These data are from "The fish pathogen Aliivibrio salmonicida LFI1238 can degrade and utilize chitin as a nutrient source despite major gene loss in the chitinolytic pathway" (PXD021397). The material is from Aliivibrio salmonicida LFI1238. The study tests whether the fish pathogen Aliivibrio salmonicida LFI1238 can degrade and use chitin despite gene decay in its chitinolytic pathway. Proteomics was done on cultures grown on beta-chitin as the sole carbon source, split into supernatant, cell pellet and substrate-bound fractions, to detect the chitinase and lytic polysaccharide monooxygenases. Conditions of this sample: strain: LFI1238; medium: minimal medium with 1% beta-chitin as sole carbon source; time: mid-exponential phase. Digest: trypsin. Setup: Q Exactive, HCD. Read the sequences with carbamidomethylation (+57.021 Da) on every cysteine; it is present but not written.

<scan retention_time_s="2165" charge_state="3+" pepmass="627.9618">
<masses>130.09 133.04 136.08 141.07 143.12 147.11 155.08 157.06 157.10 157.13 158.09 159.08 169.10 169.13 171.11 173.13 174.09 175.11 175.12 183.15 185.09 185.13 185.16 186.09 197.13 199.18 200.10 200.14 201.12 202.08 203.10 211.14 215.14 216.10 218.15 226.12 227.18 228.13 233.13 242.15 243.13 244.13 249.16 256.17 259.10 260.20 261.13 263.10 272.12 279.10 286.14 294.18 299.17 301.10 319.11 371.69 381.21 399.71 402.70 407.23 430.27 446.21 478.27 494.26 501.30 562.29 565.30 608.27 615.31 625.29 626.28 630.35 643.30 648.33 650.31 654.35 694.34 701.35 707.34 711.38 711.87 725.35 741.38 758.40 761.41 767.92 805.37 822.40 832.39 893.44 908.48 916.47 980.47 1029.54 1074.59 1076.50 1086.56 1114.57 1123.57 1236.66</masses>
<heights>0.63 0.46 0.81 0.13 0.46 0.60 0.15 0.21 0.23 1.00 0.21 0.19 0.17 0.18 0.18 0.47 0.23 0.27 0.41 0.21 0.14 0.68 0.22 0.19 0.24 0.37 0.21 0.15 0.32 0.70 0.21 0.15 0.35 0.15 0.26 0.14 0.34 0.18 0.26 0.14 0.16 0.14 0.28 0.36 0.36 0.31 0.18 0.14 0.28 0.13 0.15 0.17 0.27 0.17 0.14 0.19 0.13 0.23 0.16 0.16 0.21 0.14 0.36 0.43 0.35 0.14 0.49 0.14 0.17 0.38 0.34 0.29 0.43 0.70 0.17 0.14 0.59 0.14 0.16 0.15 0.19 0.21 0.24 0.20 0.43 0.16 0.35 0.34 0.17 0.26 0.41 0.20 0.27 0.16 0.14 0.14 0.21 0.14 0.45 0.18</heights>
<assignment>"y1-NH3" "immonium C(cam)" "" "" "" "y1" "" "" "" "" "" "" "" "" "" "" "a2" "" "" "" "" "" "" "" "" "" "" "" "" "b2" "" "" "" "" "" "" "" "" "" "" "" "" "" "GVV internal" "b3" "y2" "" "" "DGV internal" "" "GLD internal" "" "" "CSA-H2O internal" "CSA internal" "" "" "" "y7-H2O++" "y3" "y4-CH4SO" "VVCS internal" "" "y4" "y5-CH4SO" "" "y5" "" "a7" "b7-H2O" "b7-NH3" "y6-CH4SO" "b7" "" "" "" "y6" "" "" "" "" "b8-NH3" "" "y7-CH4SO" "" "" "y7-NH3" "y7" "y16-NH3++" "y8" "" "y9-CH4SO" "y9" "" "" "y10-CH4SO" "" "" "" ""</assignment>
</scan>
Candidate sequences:
1. NSGLDGVVCSAQEASM[Oxidation]LK (prob. 99%)
Elemental formula: C75H128N22O30S2
Theoretical neutral mass: 1880.8608 Da
Precursor error: +1.5 ppm
Matched intensity: 39%
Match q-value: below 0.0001
From protein: Orotidine 5'-phosphate decarboxylase (pyrF, B6EIY4)
Residues: 149-166
Measured neutral mass: 1880.864 Da
Order taken from the database: N1-S2, L4-V7, V8-C9